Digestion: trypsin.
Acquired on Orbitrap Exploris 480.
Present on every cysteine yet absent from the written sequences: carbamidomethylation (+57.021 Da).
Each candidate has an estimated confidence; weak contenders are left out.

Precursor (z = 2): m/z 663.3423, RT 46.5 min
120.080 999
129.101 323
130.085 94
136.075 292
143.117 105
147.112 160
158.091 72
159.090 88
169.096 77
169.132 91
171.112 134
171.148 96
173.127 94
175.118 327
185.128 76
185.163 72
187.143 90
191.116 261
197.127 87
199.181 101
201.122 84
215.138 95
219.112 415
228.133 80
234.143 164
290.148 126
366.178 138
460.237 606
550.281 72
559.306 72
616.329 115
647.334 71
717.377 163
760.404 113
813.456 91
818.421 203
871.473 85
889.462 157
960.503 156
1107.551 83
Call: FAFAATTGVPESK
Est. probability: 0.99
PTMs: none
Elemental formula: C61H92N14O19
Precursor error: +2.8 ppm
Explained intensity: 66%
Cleavages seen: 10 of 12
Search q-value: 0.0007
Order taken from the database: F1-A2, P10-E11
Assigned peaks: immonium F at 120.080; y4 at 460.237; b2 at 219.112; y1-H2O at 129.101; a2 at 191.116; y8 at 818.421; y2 at 234.143; y7 at 717.377; y1 at 147.112; y9 at 889.462; y10 at 960.503; b3 at 366.178; int(AFA) at 290.148; y6 at 616.329; y1-NH3 at 130.085; int(VP-CO) at 169.132; int(VP) at 197.127; y11 at 1107.551; y5 at 559.306